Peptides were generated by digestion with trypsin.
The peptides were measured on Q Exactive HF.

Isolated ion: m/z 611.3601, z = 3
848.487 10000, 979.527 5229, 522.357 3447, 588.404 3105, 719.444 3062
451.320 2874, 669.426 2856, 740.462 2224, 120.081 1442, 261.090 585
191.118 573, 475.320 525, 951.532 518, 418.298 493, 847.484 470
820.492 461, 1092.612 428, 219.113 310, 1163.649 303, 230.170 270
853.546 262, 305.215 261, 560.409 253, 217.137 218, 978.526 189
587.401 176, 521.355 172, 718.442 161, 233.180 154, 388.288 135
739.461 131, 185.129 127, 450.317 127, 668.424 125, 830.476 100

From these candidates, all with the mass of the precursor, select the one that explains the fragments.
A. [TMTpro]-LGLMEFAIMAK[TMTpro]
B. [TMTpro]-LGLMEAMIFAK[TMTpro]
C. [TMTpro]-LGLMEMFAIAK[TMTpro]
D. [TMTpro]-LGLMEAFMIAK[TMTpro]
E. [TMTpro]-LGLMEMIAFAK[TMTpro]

[TMTpro]-LGLMEMIAFAK[TMTpro] (E).

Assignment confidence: secure, 99%
Peak annotations: 848.487 is b5, 979.527 is b6, 522.357 is y2, 588.404 is b3, 719.444 is b4, 451.320 is y1, 669.426 is y3, 740.462 is y4, 120.081 is Imm-F, 261.090 is internal ME, 191.118 is internal AF-CO, 475.320 is b2, 951.532 is a6, 418.298 is b1, 820.492 is a5, 1092.612 is b7, 219.113 is internal AF, 1163.649 is b8, 853.546 is y5, 305.215 is tag ion, 560.409 is a3, 185.129 is internal IA, 830.476 is b5-H2O